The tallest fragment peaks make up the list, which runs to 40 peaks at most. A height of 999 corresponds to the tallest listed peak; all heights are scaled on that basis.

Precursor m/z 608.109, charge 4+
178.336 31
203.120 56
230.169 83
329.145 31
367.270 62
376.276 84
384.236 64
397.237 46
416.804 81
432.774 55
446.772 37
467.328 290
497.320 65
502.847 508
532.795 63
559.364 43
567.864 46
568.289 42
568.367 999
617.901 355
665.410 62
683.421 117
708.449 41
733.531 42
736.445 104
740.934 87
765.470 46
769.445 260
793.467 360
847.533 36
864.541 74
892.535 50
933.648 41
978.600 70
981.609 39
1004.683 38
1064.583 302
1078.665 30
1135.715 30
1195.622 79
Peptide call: LNRLPAAGVGDMVMATVK[TMT6plex]K[TMT6plex]
Estimated confidence: almost certain, 99%
Monoisotopic mass: 2428.4064 Da | Matched intensity: 91% | Bond coverage: 15 of 18 | From protein: Large ribosomal subunit protein uL14 (RPL23, P62829) | Species: Homo sapiens | Measured neutral mass: 2428.407 Da
Peak annotations: [(568.367, "y6(2+)"), (502.847, "y5(2+)"), (793.467, "b8"), (617.901, "y7(2+)"), (1064.583, "b11"), (467.328, "y4(2+)"), (769.445, "y10(2+)"), (683.421, "y8(2+)"), (736.445, "b7"), (740.934, "y9(2+)"), (376.276, "y1"), (230.169, "cleaved tag"), (416.804, "y3(2+)"), (1195.622, "b12"), (864.541, "a9"), (497.320, "b4"), (384.236, "b3"), (532.795, "b11(2+)"), (665.410, "b6"), (367.270, "y2(2+)"), (892.535, "b9"), (765.470, "a8"), (397.237, "b8(2+)"), (559.364, "y6-H2O(2+)"), (733.531, "y2"), (708.449, "a7"), (933.648, "y4"), (1004.683, "y5"), (446.772, "b9(2+)"), (329.145, "int(GVGD)")]

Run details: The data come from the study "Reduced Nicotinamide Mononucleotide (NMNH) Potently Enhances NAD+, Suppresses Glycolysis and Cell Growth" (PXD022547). Source species: Homo sapiens. The sample: material: cultured cells. Protein cleavage by trypsin. Note that the data were acquired on Orbitrap Fusion Lumos with HCD fragmentation.